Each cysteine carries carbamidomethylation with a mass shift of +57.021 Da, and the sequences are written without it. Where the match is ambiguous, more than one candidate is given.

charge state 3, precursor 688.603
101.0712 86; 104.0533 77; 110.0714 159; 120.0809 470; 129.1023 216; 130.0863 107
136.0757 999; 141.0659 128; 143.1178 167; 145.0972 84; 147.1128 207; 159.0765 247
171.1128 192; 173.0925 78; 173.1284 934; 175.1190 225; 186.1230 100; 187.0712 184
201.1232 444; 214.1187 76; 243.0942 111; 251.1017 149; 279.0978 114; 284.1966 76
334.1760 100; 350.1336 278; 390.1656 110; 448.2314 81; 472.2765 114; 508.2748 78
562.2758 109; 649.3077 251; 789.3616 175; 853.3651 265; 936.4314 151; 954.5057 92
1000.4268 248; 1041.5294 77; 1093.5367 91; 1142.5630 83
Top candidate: GEYADYMSM(ox)FGM(ox)SNCIR
Estimated probability: 55%
Runners-up: GEYADYM(ox)SMFGM(ox)SNCIR 40%
Neutral mass: 2062.787 Da
Fragment annotation, assuming the first: 104.0533 immonium M, 120.0809 immonium F, 136.0757 immonium Y, 159.0765 a2, 175.1190 y1, 187.0712 b2, 251.1017 int. DY-CO, 279.0978 int. DY, 350.1336 b3, 390.1656 y6-NH3++, 448.2314 y3, 562.2758 y4, 649.3077 y5, 789.3616 y7-CH4SO, 853.3651 y7, 936.4314 y8-CH4SO, 1000.4268 y8

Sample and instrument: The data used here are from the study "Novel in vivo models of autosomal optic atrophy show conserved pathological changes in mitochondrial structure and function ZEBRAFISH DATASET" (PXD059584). Organism: Danio rerio. Sample conditions: material: larval heads. The proteins were cleaved with trypsin. Mass spectrometer: Q Exactive. These are deconvoluted peaks, so an ion of higher charge, the precursor included, can appear at its 1+ m/z.